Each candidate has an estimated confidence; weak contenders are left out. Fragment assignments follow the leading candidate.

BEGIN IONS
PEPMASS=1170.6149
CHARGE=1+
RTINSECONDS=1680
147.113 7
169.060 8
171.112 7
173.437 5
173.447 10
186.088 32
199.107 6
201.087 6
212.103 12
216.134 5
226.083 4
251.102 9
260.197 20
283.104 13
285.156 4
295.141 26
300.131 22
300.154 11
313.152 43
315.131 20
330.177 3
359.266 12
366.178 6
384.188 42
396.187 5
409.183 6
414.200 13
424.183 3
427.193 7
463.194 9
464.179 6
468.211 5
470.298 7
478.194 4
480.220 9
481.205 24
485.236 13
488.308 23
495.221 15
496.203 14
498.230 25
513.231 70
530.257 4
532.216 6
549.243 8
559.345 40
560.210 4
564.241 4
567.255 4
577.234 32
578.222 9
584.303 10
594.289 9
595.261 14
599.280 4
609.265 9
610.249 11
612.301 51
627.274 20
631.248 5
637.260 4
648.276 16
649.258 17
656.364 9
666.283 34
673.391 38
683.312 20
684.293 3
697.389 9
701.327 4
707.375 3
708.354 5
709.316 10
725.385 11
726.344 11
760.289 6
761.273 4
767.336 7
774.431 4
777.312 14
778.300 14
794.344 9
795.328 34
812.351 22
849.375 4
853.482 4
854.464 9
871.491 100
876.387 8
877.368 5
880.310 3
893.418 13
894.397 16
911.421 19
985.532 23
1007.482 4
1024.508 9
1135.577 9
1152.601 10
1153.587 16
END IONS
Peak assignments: 147.113 (y1 +K), 260.197 (y2 +L), 359.266 (y3 +V), 488.308 (y4 +E), 559.345 (y5 +A), 673.391 (y6 +N), 774.431 (y7 +T), 871.491 (y8 +P), 985.532 (y9 +N), 186.088 (b2 +GQ), 300.131 (b3 +N), 498.230 (b5 +PT), 683.312 (b7 +NA), 812.351 (b8 +E), 911.421 (b9 +V), 1024.508 (b10 +L), 470.298 (y4-H2O), 656.364 (y6-NH3), 853.482 (y8-H2O), 854.464 (y8-NH3), 480.220 (b5-H2O), 481.205 (b5-NH3), 666.283 (b7-NH3), 794.344 (b8-H2O), 795.328 (b8-NH3), 893.418 (b9-H2O), 894.397 (b9-NH3), 1007.482 (b10-NH3), 1152.601 (precursor-H2O), 1153.587 (precursor-NH3), 171.112 (int(PT-CO)), 199.107 (int(PT)), 201.087 (int(AE)), 212.103 (int(NP)), 295.141 (int(NPT-H2O)), 300.154 (int(AEV)), 313.152 (int(NPT)), 315.131 (int(NAE)), 384.188 (int(PTNA)), 414.200 (int(NAEV)), 427.193 (int(NPTN)), 513.231 (int(PTNAE)), 612.301 (int(PTNAEV))
Hits:
#1 GQNPTNAEVLK [secure]
Modified residues: none; Elemental formula: C49H83N15O18; Calculated monoisotopic mass: 1169.6041 Da; Error: +3.1 ppm; Intensity explained: 66%; Bond coverage: 9 of 10; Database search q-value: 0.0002; Observed mass: 1169.608 Da; Order not fixed by the main ion series: G1-Q2

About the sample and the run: Species: Homo sapiens. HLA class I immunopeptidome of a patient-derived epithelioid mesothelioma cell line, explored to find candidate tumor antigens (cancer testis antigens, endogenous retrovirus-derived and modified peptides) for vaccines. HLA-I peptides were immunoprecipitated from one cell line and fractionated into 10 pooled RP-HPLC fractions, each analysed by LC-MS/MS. These peptides were analyzed without prior protease digestion. Mass spectrometer used: Orbitrap Fusion.